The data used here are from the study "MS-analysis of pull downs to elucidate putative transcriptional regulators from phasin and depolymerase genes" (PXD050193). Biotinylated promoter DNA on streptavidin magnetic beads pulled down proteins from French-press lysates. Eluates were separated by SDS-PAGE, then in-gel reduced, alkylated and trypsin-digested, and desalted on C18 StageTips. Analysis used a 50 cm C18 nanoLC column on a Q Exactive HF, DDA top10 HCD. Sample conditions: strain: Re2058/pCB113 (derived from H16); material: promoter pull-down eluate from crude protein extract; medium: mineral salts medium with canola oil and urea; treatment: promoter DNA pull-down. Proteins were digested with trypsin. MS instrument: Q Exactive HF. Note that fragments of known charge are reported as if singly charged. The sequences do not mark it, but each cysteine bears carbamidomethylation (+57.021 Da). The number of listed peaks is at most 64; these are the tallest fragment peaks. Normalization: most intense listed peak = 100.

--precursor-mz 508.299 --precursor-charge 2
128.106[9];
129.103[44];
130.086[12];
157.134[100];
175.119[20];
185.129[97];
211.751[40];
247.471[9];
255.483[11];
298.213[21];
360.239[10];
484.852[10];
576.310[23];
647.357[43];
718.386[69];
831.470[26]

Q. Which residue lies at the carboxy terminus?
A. R, arginine.

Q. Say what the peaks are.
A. 175.119 (y1) | 360.239 (y3) | 576.310 (y5) | 718.386 (y7) | 831.470 (y8) | 185.129 (b2) | 298.213 (b3) | 157.134 (a2)

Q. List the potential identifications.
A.
- ALIAASEGKR [very strong]

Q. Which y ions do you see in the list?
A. y1, y3, y5, y7 and y8.

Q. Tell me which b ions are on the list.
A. b2 and b3.

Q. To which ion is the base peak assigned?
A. Peak m/z 157.134 -> a2: the first 2 residues (AL), charge 1+, minus CO.

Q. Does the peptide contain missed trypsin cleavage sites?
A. The missed-cleavage count is 1, with no cut after K9.